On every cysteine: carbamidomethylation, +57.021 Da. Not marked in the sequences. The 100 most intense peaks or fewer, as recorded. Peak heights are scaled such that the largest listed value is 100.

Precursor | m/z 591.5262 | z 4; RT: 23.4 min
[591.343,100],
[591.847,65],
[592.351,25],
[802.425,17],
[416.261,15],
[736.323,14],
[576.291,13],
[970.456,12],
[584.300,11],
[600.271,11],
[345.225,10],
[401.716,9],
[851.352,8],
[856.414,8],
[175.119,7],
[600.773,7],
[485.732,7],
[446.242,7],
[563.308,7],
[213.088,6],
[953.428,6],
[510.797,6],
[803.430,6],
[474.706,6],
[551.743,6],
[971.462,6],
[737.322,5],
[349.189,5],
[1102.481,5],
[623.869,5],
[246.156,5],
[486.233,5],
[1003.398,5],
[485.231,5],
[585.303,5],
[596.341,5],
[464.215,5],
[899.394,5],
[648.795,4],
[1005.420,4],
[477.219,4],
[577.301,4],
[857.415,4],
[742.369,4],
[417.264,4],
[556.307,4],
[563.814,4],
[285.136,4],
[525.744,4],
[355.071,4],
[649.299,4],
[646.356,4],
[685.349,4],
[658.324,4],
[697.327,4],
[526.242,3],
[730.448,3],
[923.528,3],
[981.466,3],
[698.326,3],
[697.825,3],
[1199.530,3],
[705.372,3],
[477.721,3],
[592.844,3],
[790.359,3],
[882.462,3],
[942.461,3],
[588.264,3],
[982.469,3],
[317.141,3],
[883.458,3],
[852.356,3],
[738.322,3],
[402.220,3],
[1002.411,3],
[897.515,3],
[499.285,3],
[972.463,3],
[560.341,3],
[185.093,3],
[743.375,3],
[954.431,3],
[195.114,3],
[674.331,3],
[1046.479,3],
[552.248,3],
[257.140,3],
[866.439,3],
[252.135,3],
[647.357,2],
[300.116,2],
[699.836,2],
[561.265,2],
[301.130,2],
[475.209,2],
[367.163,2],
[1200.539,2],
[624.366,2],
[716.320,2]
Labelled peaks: 175.12 y1; 185.09 PD-CO internal; 195.11 PP internal; 213.09 PD internal; 246.16 y2; 252.14 PPG internal; 300.12 b2-NH3; 317.14 b2; 345.23 y3; 349.19 PPPG internal; 367.16 PGPD internal; 416.26 y4; 417.26 y4 M+1; 446.24 PPPPG internal; 464.22 PPGPD internal; 474.71 y8^2+; 475.21 y8^2+ M+1; 477.22 b9-NH3^2+; 477.72 b9-NH3^2+ M+1; 485.23 b4; 485.73 b9^2+; 486.23 b9^2+ M+1; 525.74 b10-NH3^2+; 526.24 b10-NH3^2+ M+1; 551.74 y10^2+; 552.25 y10^2+ M+1; 556.31 a5; 561.27 PPPGPD internal; 576.29 y5; 584.30 b5; 585.30 b5 M+1; 600.27 y11^2+; 600.77 y11^2+ M+1; 648.80 y12^2+; 649.30 y12^2+ M+1; 685.35 b6; 697.33 y13^2+; 697.83 y13^2+ M+1; 698.33 y13^2+ M+2; 699.84 b14-NH3^2+; 736.32 y6; 737.32 y6 M+1; 738.32 y6 M+2; 742.37 b7; 743.38 b7 M+1; 851.35 y7; 852.36 y7 M+1; 856.41 b8; 857.42 b8 M+1; 942.46 a9; 953.43 b9-NH3; 954.43 b9-NH3 M+1; 970.46 b9; 971.46 b9 M+1; 972.46 b9 M+2; 1005.42 y9; 1102.48 y10; 1199.53 y11; 1200.54 y11 M+1
Match: CRPAVTGNNPPPPGPDCCAVAR [high]
PTMs: only the fixed ones
Molecular formula: C96H155N33O31S3
Intensity explained: 47%
Bonds covered: 19 of 21
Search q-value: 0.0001
Protein match: Bifunctional inhibitor/lipid-transfer protein/seed storage 2S albumin superfamily protein (ATLTP44, Q9FJ65)

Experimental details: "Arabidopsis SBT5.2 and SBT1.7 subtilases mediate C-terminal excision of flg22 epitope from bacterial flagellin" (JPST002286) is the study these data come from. Sample conditions: organism: Arabidopsis thaliana; strain: Columbia; material: submerged culture medium; genotype: wild type; medium: B5 liquid medium with 1% sucrose; extract: Lys-C/trypsin digest. The digest was prepared with trypsin. Tandem mass spectra were obtained on Q Exactive by means of HCD fragmentation.